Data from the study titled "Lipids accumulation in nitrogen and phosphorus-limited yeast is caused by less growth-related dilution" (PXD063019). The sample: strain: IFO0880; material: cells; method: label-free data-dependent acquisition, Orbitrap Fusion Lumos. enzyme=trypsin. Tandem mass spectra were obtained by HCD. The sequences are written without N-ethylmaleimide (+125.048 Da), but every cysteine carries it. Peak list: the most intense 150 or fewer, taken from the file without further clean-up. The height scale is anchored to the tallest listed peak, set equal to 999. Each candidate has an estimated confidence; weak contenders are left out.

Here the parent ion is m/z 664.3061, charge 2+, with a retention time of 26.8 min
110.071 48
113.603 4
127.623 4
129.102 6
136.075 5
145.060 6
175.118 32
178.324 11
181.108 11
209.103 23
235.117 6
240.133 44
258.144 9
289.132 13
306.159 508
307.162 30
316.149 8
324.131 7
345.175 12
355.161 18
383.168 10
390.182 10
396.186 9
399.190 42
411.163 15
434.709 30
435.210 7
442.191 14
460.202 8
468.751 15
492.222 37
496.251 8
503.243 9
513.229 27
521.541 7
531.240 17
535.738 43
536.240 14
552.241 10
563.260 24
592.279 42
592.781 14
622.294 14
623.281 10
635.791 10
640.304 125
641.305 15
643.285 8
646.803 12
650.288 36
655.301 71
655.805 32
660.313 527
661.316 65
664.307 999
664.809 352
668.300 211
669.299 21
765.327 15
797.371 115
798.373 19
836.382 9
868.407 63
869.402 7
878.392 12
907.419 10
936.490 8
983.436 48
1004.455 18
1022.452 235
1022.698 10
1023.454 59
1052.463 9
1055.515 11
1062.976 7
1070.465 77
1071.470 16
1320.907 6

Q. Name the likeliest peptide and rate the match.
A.
#1 GSLSDAHPAADMR (0.99)

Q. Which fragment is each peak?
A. 664.307 (prec^2+), 660.313 (y6), 306.159 (y2), 664.809 (prec^2+ isotope), 1022.452 (b11), 668.300 (b7), 640.304 (a7), 797.371 (y7), 1070.465 (y10), 655.301 (prec-H2O^2+), 661.316 (y6 isotope), 868.407 (y8), 1023.454 (b11 isotope), 983.436 (y9), 110.071 (immonium H), 240.133 (b3-H2O), 535.738 (y10^2+), 399.190 (y7^2+), 592.279 (y11^2+), 492.222 (y4), 650.288 (b7-H2O), 175.118 (y1), 655.805 (prec-H2O^2+ isotope), 434.709 (y8^2+), 307.162 (y2 isotope), 513.229 (b6-H2O), 563.260 (y5), 209.103 (int AH), 669.299 (b7 isotope), 798.373 (y7 isotope), 355.161 (int PAAD), 531.240 (b6), 1071.470 (y10 isotope), 411.163 (int SDAH), 641.305 (a7 isotope), 592.781 (y11^2+ isotope), 536.240 (y10^2+ isotope), 442.191 (b5-H2O), 289.132 (y2-NH3), 345.175 (b4), 181.108 (int AH-CO), 635.791 (y12^2+), 390.182 (y7-H2O^2+), 907.419 (b10), 258.144 (b3), 1052.463 (y10-H2O), 503.243 (a6), 836.382 (b9), 643.285 (y6-NH3), 460.202 (b5), 316.149 (int LSD), 435.210 (y8^2+ isotope), 324.131 (int DAH), 145.060 (b2), 235.117 (int HP)